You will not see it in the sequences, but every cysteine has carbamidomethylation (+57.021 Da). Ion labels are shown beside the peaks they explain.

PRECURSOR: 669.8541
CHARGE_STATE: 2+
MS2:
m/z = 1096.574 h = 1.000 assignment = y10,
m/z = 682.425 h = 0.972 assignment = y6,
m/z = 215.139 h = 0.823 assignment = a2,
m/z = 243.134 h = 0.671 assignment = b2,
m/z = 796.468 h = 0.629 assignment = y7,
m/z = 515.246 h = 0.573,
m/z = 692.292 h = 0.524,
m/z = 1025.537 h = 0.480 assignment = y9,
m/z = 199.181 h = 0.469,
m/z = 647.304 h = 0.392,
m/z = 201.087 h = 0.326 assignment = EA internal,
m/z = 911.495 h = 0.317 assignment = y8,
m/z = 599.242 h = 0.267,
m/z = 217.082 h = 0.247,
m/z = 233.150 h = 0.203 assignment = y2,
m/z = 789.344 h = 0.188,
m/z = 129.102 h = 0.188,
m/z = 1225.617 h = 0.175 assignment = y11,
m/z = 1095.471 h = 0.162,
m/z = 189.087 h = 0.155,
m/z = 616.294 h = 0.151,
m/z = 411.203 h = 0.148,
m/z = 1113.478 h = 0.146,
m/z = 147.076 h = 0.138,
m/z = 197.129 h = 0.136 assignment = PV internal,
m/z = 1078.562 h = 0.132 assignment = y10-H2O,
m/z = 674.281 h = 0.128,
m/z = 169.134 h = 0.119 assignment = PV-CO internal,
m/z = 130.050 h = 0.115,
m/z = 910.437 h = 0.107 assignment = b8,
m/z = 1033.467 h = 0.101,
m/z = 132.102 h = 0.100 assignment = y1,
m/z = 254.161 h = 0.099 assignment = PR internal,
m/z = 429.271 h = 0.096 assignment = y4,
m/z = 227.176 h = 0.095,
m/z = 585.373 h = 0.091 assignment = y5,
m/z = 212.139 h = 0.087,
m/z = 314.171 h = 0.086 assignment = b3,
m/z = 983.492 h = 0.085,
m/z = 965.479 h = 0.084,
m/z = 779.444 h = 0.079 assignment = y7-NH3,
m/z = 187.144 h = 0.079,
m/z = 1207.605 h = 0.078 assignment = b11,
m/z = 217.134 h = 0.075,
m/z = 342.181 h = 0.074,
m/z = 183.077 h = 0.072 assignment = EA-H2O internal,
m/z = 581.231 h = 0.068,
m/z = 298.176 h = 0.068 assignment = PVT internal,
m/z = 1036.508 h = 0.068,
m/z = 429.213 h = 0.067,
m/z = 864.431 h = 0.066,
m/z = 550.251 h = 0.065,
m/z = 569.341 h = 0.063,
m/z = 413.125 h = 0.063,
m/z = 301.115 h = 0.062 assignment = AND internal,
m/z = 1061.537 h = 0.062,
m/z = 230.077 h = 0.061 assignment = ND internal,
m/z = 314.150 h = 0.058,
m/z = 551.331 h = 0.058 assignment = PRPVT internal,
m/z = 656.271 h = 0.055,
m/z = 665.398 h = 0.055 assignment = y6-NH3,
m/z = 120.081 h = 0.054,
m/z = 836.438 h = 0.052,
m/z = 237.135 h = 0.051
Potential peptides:
- LEANDNPRPVTI, high
Formula: C57H95N17O20
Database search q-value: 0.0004
Species: Caenorhabditis elegans
Precursor neutral mass: 1337.694 Da
Peptide ends: one end was not made by the enzyme
Stretches of unproven order: P9-V10

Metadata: The sample was taken from Caenorhabditis elegans. Experimental condition: strain: syp-4::ha(ie29); gfp::cosa-1(meIs8); genotype: HA-tagged SYP-4, GFP-tagged COSA-1; material: meiotic nuclei from germline; time: young adult (48 hours after L1); medium: peptone-enriched nematode growth medium with E. coli OP50; treatment: bait: anti-HA antibody (SYP-4::HA); extract: anti-HA immunoprecipitation, in-gel digestion. Protease used: chymotrypsin.